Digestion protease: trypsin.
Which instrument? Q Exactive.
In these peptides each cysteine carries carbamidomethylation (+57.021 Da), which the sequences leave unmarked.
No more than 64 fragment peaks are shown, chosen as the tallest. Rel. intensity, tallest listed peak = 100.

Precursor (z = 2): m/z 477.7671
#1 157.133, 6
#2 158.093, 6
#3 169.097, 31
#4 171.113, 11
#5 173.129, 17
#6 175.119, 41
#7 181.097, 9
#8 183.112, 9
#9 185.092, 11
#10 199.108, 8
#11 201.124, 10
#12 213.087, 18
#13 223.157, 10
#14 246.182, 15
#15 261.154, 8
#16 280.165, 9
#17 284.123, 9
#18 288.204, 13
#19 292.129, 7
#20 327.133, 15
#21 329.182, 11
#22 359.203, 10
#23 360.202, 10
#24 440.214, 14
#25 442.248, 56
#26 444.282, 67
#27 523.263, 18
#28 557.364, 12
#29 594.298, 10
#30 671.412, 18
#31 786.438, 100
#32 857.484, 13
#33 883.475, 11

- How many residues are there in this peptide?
  9 residues long.

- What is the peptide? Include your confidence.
  APDNLPTVK, probability 99%

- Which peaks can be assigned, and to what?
  246.182 = y2 +VK, 444.282 = y4 +PT, 557.364 = y5 +L, 671.412 = y6 +N, 786.438 = y7 +D, 442.248 = y8^2 +P, 169.097 = b2 +AP, 284.123 = b3 +D, 171.113 = int PT-28, 173.129 = int TV-28, 181.097 = int PT-18, 183.112 = int TV-18, 185.092 = int PD-28, 199.108 = int PT, 201.124 = int TV, 213.087 = int PD, 327.133 = int PDN, 440.214 = int PDNL

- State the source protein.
  Uncharacterized protein (THAPSDRAFT_21348, B8BUT8, Thalassiosira pseudonana), residues 173 to 181.

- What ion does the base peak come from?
  Ion y7 is the peak at m/z 786.438: the last 7 residues (DNLPTVK), charge 1+.

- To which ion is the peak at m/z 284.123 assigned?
  Ion: b3. m/z: 284.123. Corresponds to the first 3 residues (APD), charge 1+.